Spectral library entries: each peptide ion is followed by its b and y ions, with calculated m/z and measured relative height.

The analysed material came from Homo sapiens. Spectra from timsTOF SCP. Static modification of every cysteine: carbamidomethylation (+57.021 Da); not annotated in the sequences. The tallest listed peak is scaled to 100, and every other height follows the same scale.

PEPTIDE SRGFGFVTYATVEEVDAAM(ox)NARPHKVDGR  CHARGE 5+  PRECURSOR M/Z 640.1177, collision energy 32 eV
232.14(52.6) <y2>
426.72(20.6) <b8^2>
448.23(22.9) <b4>
482.78(55.3) <y8^2>
505.25(40.3) <b5>
518.29(40.7) <y9^2>
543.77(62.1) <b10^2>
574.33(31.2) <y5>
575.32(38.7) <y10^2>
594.30(30.4) <b11^2>
648.83(45.8) <y11^2>
652.32(49.8) <b6>
684.35(37.9) <y12^2>
708.35(8.3) <b13^2>
719.87(42.7) <y13^2>
751.39(48.2) <b7>
777.38(100.0) <y14^2>
808.44(24.1) <y7>
826.92(46.6) <y15^2>
852.44(19.8) <b8>
891.44(40.3) <y16^2>
915.44(40.3) <b17^2>
955.96(32.8) <y17^2>
1005.49(54.2) <y18^2>
1015.50(4.0) <b9>
1056.02(24.5) <y19^2>
1086.54(17.8) <b10>
1091.54(37.5) <y20^2>
1286.65(20.6) <b12>

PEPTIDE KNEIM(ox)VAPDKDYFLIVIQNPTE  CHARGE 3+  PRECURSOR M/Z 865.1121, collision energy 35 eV
346.16(88.0) <y3>
460.20(100.0) <y4>
588.26(44.7) <y5>
701.35(89.4) <y6>
731.38(36.7) <b6>
784.38(48.0) <b13^2>
800.41(38.0) <y7>
802.41(22.0) <b7>
840.92(66.7) <b14^2>
897.46(60.6) <b15^2>
899.47(72.7) <b8>
946.99(78.7) <b16^2>
1003.54(50.0) <b17^2>
1014.49(36.0) <b9>
1026.58(35.3) <y9>
1067.57(67.3) <b18^2>
1124.59(38.7) <b19^2>

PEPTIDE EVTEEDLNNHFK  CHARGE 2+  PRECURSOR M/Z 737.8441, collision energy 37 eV
229.12(54.0) <b2>
294.18(35.1) <y2>
330.17(52.9) <b3>
431.24(87.9) <y3>
459.21(100.0) <b4>
545.28(35.6) <y4>
588.25(39.6) <b5>
659.33(89.6) <y5>
703.28(35.1) <b6>
772.41(47.1) <y6>
887.44(22.4) <y7>
930.41(55.8) <b8>
1016.48(25.9) <y8>
1145.52(24.7) <y9>
1181.51(23.0) <b10>
1246.57(23.6) <y10>

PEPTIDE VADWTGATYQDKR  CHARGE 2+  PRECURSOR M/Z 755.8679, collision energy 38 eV
286.14(84.5) <b3>
303.21(100.0) <y2>
472.22(63.1) <b4>
546.30(90.5) <y4>
630.29(83.3) <b6>
709.36(84.5) <y5>
810.41(22.6) <y6>
938.47(83.3) <y8>
1039.52(72.6) <y9>

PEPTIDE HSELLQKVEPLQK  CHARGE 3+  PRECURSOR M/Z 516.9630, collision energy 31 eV
354.14(36.8) <b3>
467.22(73.1) <b4>
468.27(29.1) <b8^2>
485.29(12.6) <y8^2>
485.31(26.4) <y4>
532.79(70.3) <b9^2>
541.83(100.0) <y9^2>
580.31(50.0) <b5>
581.32(46.1) <b10^2>
598.37(63.7) <y10^2>
614.35(68.1) <y5>
637.86(67.6) <b11^2>
706.41(67.6) <y12^2>
708.37(23.6) <b6>
713.42(39.0) <y6>
836.46(27.5) <b7>
841.51(40.6) <y7>
1064.57(31.9) <b9>

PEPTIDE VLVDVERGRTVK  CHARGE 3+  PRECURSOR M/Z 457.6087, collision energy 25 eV
427.26(30.9) <b4>
472.79(41.0) <y8^2>
530.30(75.4) <y9^2>
560.35(29.7) <y5>
563.32(28.5) <b10^2>
579.83(100.0) <y10^2>
636.38(46.1) <y11^2>

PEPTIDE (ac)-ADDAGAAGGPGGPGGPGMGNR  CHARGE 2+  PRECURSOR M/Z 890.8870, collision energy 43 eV
346.18(100.0) <y3>
415.15(84.0) <b4>
472.17(64.8) <b5>
477.22(46.4) <y4>
543.20(82.4) <b6>
614.24(52.8) <b7>
631.30(83.2) <y6>
671.26(55.2) <b8>
688.32(44.0) <y7>
728.28(43.2) <b9>
842.39(79.2) <y9>
899.42(57.6) <y10>
956.44(89.6) <y11>
1053.49(7.2) <y12>
1167.53(52.0) <y14>

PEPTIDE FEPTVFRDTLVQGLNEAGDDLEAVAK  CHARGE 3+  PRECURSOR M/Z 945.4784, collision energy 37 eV
218.15(52.8) <y2>
277.12(37.1) <b2>
317.22(68.0) <y3>
374.17(54.0) <b3>
388.26(25.3) <y4>
517.30(34.3) <y5>
547.27(5.1) <b9^2>
603.81(56.2) <b10^2>
616.29(57.3) <y12^2>
701.35(44.9) <y14^2>
717.37(58.4) <b12^2>
745.41(32.0) <y7>
745.89(76.4) <b13^2>
765.38(59.0) <y15^2>
802.43(60.7) <b14^2>
814.91(96.0) <y16^2>
859.45(49.4) <b15^2>
860.44(20.8) <y8>
877.46(44.9) <b7>
917.46(100.0) <y9>
923.97(48.9) <b16^2>
959.49(38.8) <b17^2>
979.49(52.2) <y19^2>
988.49(39.9) <y10>
1057.54(50.0) <y20^2>
1093.53(64.1) <b9>
1117.54(43.8) <y11>
1224.09(48.3) <b22^2>
1231.58(50.0) <y12>
1279.66(42.7) <y24^2>

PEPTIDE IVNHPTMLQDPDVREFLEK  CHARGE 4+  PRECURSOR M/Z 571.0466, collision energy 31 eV
276.16(30.9) <y2>
460.76(100.0) <y7^2>
464.26(56.4) <b4>
518.28(67.1) <y8^2>
536.31(65.1) <y4>
566.80(88.6) <y9^2>
575.29(35.6) <b10^2>
662.36(39.6) <b6>
665.35(42.9) <y5>
688.35(61.1) <y11^2>
793.40(61.8) <b7>
810.41(93.9) <y13^2>
821.45(31.5) <y6>
860.93(31.5) <y14^2>
906.49(47.0) <b8>
909.46(6.7) <y15^2>
920.52(67.8) <y7>
1132.60(38.9) <y9>
1149.57(32.9) <b10>
1247.63(41.6) <y10>